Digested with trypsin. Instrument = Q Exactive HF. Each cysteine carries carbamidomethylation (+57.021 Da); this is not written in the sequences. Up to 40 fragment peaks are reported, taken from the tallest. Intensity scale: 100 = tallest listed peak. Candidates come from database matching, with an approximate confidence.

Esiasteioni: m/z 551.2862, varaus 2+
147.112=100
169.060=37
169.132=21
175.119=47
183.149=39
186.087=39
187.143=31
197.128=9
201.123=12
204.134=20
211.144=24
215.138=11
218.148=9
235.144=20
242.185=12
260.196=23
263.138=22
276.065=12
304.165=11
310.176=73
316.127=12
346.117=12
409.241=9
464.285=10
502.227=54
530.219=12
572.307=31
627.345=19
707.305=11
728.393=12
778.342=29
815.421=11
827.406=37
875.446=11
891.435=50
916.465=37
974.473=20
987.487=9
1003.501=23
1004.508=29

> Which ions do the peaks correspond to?
y1 +K 147.112 | y2 +L 260.196 | y4 +GF 464.285 | y5 +Y 627.345 | y6 +T 728.393 | y7 +S 815.421 | y8 +T 916.465 | b2 +GQ 186.087 | y2-H2O 242.185 | b2-NH3 169.060

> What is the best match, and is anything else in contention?
GQTSTYGFLK
Probability: 99%

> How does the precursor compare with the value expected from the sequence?
theoretical_mz=551.2824; error=+6.9 ppm.

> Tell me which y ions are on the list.
y1, y2, y4, y5, y6, y7 and y8.